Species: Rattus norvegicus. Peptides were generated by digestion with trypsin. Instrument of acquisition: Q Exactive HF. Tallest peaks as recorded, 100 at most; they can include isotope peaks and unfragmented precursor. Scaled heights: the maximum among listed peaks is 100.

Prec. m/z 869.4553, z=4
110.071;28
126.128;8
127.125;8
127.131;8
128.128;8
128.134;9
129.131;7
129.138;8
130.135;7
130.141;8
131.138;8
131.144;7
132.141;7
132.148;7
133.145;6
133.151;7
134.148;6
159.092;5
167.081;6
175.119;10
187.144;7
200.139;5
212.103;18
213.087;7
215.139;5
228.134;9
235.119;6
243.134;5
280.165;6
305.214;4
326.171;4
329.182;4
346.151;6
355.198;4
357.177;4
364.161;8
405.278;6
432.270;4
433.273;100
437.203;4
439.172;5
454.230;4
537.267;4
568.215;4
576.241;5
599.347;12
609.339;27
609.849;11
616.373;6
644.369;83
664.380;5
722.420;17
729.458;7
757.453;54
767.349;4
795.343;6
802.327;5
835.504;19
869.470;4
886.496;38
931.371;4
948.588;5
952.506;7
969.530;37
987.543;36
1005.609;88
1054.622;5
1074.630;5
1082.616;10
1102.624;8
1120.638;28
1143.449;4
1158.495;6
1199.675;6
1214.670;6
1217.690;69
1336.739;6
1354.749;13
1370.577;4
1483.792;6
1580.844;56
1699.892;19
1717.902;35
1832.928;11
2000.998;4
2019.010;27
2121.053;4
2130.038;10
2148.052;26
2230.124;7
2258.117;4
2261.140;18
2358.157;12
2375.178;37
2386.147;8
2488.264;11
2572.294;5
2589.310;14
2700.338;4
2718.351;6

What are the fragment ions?
175.12,y1 +R
609.34,y5
722.42,y6 +I
835.50,y7 +L
948.59,y8 +I
1005.61,y9 +G
1120.64,y10 +N(+0.98)
1217.69,y11 +P
1354.75,y12 +H
1483.79,y13 +E
1580.84,y14 +P
1717.90,y15 +H
1832.93,y16 +D
2019.01,y17 +W
2148.05,y18 +E
2261.14,y19 +L
2375.18,y20 +N
2488.26,y21 +I
2589.31,y22 +T
2718.35,y23 +E
433.27,b1 +(+304.21)-Q
644.37,b3 +PN
757.45,b4 +L
886.50,b5 +E
987.54,b6 +T
1214.67,b8 +IN
2121.05,b15
2258.12,b16 +H
1102.62,y10-H2O
1199.68,y11-H2O
1336.74,y12-H2O
1699.89,y15-H2O
2001.00,y17-H2O
2130.04,y18-H2O
2358.16,y20-NH3
2572.29,y22-NH3
2700.34,y23-H2O
969.53,b6-H2O
1082.62,b7-H2O
405.28,a1
616.37,a3
729.46,a4
2230.12,a16
187.14,internal TI-CO
200.14,internal NL-CO
212.10,internal PN
213.09,internal PN(+0.98)
215.14,internal TI
228.13,internal NL
235.12,internal HP
243.13,internal LE
329.18,internal TIN
346.15,internal HPE-H2O
357.18,internal NLE
364.16,internal HPE
439.17,internal WDH
454.23,internal PNLE
568.22,internal EWDH
576.24,internal PEHPN(+0.98)
110.07,Imm-H
159.09,Imm-W
305.21,cleaved tag
126.13,reporter
127.13,reporter
127.13,reporter
128.13,reporter
128.13,reporter
129.13,reporter
129.14,reporter
130.14,reporter
130.14,reporter
131.14,reporter
131.14,reporter
132.14,reporter
132.15,reporter
133.15,reporter
133.15,reporter
134.15,reporter

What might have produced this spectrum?
(+304.21)-QPNLETINLEWDHPEHPN(+0.98)GILIGYTLR, very high

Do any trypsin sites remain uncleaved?
None present.

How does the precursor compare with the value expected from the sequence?
That is an error of +0.5 ppm, since the calculated m/z is 869.4549.

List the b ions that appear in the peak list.
b1, b3, b4, b5, b6, b8, b15 and b16.

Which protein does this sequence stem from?
Neurofascin (Nfasc, P97685), residues 835 to 861.